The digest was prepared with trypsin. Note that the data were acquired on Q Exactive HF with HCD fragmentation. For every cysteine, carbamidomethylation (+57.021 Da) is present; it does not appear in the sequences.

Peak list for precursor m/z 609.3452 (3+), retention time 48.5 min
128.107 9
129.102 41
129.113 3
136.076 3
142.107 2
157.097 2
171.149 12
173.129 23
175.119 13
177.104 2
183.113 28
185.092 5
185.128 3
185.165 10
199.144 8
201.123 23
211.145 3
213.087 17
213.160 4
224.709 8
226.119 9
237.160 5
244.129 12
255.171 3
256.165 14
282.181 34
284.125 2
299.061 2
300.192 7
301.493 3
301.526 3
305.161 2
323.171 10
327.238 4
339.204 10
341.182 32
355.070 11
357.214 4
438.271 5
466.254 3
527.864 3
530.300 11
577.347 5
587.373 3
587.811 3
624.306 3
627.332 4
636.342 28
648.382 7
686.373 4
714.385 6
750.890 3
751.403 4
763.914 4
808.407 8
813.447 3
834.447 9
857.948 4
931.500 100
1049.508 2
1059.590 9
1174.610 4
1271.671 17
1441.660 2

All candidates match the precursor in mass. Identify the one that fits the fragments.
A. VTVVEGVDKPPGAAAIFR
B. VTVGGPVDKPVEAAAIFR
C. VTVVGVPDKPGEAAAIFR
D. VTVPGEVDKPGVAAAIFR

Choice C (VTVVGVPDKPGEAAAIFR). Match counts for b and y ions: 8 for A, 8 for B, 17 for C and 7 for D.

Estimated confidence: 0.99
Labelled peaks: int(VG-CO) 129.102 | imm R 129.113 | int(VG) 157.097 | int(VV-CO) 171.149 | a2 173.129 | y1 175.119 | b2-H2O 183.113 | int(PD-CO) 185.092 | int(AI) 185.128 | int(VV) 199.144 | b2 201.123 | int(PD) 213.087 | int(DK) 244.129 | int(VVG) 256.165 | b3-H2O 282.181 | int(PGE) 284.125 | b3 300.192 | y2-NH3 305.161 | int(PDK) 341.182 | int(TVVG) 357.214 | b5-H2O 438.271 | y9(2+) 466.254 | y10(2+) 530.300 | y5 577.347 | y11(2+) 587.811 | y12-H2O(2+) 627.332 | y12(2+) 636.342 | y6 648.382 | y14(2+) 714.385 | y15(2+) 763.914 | y16(2+) 813.447 | y8 834.447 | y9 931.500 | y10 1059.590 | y11 1174.610 | y12 1271.671